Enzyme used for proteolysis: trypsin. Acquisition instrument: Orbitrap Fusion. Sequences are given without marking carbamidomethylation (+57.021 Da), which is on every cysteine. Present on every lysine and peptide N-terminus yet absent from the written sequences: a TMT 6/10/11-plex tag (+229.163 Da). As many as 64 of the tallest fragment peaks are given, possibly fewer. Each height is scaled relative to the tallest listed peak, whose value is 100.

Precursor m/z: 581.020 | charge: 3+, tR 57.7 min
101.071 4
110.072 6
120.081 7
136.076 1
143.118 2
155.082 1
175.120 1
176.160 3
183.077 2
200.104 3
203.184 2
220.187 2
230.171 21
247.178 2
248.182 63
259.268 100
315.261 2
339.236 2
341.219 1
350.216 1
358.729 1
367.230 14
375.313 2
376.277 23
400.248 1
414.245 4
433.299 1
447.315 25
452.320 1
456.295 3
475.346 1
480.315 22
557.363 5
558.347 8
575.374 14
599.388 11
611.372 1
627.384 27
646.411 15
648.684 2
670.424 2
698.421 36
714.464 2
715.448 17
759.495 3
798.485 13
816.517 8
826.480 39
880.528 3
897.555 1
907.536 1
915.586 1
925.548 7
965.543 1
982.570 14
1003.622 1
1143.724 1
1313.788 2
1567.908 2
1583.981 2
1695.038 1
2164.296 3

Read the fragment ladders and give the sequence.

For precursor m/z 581.020 and charge 3+: neutral mass 1740.038 Da.

y ladder as read from the C-terminus, with water plus a proton (19.018) as the base:
y1 376.277: +357.259 = K(+229.16)
y2 447.315: +71.038 = A
y3 575.374: +128.059 = Q
y4 646.411: +71.037 = A
y5 759.495: +113.084 = L/I
y6 816.517: +57.022 = G
y7 915.586: +99.069 = V
From the final y ion to the whole peptide (MH+): 825.46 = an unread stretch

b series | from N-terminus | start H+ (1.007):
b1 367.230: +366.223 = H with the terminal +229.16
b2 480.315: +113.085 = L/I
b3 627.384: +147.069 = F
b4 698.421: +71.037 = A
b5 826.480: +128.059 = Q
b6 925.548: +99.068 = V
b7 982.570: +57.022 = G

The peptide that matches is HLFAQVGLAQAK, with a calculated mass of 1740.045 Da. Telling L from I takes more than these masses.

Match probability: 99%
Assignments: imm. Q (101.071), imm. H (110.072), imm. F (120.081), internal AQ (200.104), cleaved tag (230.171), a1 (339.236), internal VGLA (341.219), b1 (367.230), y1 (376.277), y6-NH3^2 (400.248), y2 (447.315), a2 (452.320), b2 (480.315), y3-H2O (557.363), y3-NH3 (558.347), y3 (575.374), a3 (599.388), b3 (627.384), y4 (646.411), a4 (670.424), b4 (698.421), y5 (759.495), a5 (798.485), y6 (816.517), b5 (826.480), a6 (897.555), b6-H2O (907.536), y7 (915.586), b6 (925.548), b7-NH3 (965.543), b7 (982.570)